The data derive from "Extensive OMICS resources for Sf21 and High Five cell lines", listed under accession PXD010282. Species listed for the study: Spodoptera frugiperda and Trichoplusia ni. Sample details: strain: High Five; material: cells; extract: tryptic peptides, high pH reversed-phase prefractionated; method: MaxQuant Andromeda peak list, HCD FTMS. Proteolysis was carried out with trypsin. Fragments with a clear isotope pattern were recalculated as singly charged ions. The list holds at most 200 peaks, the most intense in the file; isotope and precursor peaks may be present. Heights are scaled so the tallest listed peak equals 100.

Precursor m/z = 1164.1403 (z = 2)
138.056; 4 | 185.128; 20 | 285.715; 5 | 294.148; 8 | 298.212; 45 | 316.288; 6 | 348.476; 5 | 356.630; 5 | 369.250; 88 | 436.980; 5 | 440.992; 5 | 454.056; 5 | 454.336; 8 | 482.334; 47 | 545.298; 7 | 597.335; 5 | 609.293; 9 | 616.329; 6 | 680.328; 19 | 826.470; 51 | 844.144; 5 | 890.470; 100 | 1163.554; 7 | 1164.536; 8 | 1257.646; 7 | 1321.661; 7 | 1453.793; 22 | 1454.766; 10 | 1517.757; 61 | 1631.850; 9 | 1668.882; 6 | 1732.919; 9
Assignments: 294.15 y2, 609.29 y5, 680.33 y6, 890.47 y8, 1321.66 y12, 1517.76 y14, 185.13 b2, 298.21 b3, 369.25 b4, 482.33 b5, 616.33 y6-CH4SO, 826.47 y8-CH4SO, 1257.65 y12-CH4SO, 454.34 a5
Peptide matches:
1. AIIAIITNPVNSMVPIASEVM(+15.99)K | fairly confident, 90%
Mass error: +0.9 ppm | Share of listed intensity explained: 79% | Stretches of unproven order: A1-I2, I6-N8, P9-V10, N11-V14, P15-I16, S18-V20, M21-K22